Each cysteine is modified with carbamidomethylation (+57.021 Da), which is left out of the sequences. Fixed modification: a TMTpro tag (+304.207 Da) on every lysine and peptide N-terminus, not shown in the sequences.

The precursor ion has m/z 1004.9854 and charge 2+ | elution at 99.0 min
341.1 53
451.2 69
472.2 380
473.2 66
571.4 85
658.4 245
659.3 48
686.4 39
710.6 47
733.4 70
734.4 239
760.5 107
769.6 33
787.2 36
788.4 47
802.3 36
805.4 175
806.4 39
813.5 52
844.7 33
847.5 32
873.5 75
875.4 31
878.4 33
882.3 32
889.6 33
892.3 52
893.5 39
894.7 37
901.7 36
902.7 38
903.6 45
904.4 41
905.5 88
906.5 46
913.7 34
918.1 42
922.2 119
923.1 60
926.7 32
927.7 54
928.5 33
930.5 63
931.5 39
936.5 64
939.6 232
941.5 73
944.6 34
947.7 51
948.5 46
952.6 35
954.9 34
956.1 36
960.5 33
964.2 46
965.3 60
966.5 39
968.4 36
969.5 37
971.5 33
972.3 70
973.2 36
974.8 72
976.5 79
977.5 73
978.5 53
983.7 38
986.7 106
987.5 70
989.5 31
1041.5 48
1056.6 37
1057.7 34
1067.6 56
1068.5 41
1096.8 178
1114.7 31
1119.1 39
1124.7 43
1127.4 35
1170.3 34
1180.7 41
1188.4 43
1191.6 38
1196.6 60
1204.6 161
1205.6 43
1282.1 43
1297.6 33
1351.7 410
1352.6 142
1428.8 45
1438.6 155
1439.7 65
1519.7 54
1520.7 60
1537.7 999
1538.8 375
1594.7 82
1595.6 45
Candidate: EFTMNNYFSVGPDAL
Estimated confidence: near certain
Runners-up: none
Error: -0.5 ppm; Explained intensity: 48%; Bond coverage: 7 of 14; Order not shown by the fragments: E1-M4, P12-L15
Peaks accounted for: 472.2 y5+ | 473.2 y5+ M+1 | 571.4 y6+ | 658.4 y7+ | 659.3 y7+ M+1 | 805.4 y8+ | 806.4 y8+ M+1 | 813.5 b4+ | 968.4 y9+ | 1041.5 b6+ | 1196.6 y11+ | 1204.6 b7+ | 1205.6 b7+ M+1 | 1351.7 b8+ | 1352.6 b8+ M+1 | 1438.6 b9+ | 1439.7 b9+ M+1 | 1519.7 b10-H2O+ | 1520.7 b10-NH3+ | 1537.7 b10+ | 1538.8 b10+ M+1 | 1594.7 b11+ | 1595.6 b11+ M+1

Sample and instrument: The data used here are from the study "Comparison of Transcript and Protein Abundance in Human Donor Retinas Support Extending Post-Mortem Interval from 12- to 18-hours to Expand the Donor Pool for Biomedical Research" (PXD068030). organism=Homo sapiens. The sample: material: retina (macular punch inferior to fovea); mixed in multiplex: post-mortem interval 12 h and 18 h, 7 donors; fraction: high pH fraction 26% acetonitrile. Protein digestion was performed with trypsin. These are CID spectra acquired on Orbitrap Eclipse. Fragments were measured at unit resolution, so match them within 0.5 m/z.